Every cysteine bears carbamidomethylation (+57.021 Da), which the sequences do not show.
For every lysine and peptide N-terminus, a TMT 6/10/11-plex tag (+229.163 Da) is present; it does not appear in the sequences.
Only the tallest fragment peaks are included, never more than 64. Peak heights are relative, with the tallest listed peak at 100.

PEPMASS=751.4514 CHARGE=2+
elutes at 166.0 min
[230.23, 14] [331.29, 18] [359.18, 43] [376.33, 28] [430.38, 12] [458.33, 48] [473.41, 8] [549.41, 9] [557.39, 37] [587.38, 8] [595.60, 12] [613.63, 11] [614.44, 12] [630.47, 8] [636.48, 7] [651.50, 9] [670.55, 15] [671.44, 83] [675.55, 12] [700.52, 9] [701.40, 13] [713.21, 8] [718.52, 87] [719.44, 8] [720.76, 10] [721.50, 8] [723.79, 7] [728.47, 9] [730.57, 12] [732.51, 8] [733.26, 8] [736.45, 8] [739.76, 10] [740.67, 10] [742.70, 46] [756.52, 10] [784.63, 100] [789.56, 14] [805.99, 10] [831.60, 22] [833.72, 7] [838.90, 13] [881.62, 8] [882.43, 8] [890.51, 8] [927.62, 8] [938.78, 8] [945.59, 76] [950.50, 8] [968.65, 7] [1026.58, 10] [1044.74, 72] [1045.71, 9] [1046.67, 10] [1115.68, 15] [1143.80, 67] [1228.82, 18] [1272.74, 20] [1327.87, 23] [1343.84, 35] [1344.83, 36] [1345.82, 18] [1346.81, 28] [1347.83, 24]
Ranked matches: {"Q(+0.98)VVNIPSFIVR": "very high, 99%"}
Modifications: deamidation on Q1
Molecular formula: C67[13C]4H117N16[15N]O18
Mass error: +1.0 ppm
Matched intensity: 62%
Cleavages seen: 10 of 10
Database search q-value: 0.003
Source protein: Small ribosomal subunit protein uS4 (RPS9, P46781)
Residues: 140-150
Protein's organism: Homo sapiens
Measured neutral mass: 1500.888 Da
Residues the ladder does not order: none
Explained peaks:
b5	784.63
y6	718.52
b4	671.44
y8	945.59
y9	1044.74
y10	1143.80
b2	458.33
parent-H2O²⁺	742.70
b1	359.18
b3	557.39
b10	1327.87
y7	831.60
b9	1228.82
a1	331.29
b8	1115.68
a2	430.38
a5	756.52
y6-H2O	700.52
y9 iso1	1045.71
y8²⁺	473.41
b6	881.62
y8-H2O	927.62
y6 iso1	719.44
b7	968.65

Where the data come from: Species of origin: Homo sapiens. Sample details: run type: fraction series; strain: Jurkat; material: cells; health: T-cell acute lymphoblastic leukemia cell line; time: 4 hours; tmt channels: vehicle (DMSO) x3, ALV1 1 µM, ALV2 1 µM; fraction: 23. The peptides result from digestion with trypsin. Peptides were fragmented with CID and the spectra were recorded on Orbitrap Fusion Lumos. The fragment scans are low resolution (about ±0.5 m/z).